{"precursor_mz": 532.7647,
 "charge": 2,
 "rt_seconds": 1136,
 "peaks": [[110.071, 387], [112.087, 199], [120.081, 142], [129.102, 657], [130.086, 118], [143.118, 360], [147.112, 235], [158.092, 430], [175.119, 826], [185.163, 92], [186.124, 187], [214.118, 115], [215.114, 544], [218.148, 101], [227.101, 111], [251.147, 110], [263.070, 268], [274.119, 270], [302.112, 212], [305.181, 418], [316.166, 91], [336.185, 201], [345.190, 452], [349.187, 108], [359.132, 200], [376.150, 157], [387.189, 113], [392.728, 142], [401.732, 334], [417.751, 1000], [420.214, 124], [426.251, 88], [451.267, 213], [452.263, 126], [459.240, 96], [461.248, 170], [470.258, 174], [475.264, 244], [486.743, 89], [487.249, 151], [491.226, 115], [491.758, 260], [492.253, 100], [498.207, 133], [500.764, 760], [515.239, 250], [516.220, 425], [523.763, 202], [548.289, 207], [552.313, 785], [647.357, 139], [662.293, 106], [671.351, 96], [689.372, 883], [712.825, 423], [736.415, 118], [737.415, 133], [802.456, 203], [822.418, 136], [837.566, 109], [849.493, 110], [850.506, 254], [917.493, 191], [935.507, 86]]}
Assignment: M(ox)DLHTYLR (confidence 99%)
Error: +2.6 ppm
Cleavages seen: 6 of 7
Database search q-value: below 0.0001
From protein: Tryptophan synthase beta chain (trpB, B2UM74)
Protein positions: 1-8
Organism: Akkermansia muciniphila
Measured neutral mass: 1063.515 Da
Residues whose order the peaks leave open: Y6-L7
Interpreted peaks: 110.07 (Imm-H), 112.09 (Imm-R-NH3), 158.09 (y1-NH3), 175.12 (y1), 263.07 (b2), 336.19 (y5-H2O++), 345.19 (y5++), 376.15 (b3), 392.73 (y6-H2O++), 401.73 (y6++), 451.27 (y3), 459.24 (y7++), 500.76 (prec-CH4SO++), 523.76 (prec-H2O++), 552.31 (y4), 689.37 (y5), 802.46 (y6)

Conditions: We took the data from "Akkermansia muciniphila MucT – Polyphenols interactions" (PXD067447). The sample was obtained from Akkermansia muciniphila ATCC BAA-835. The peptides come from proteins digested with trypsin. MS instrument: Orbitrap Exploris 480 | fragmentation: HCD.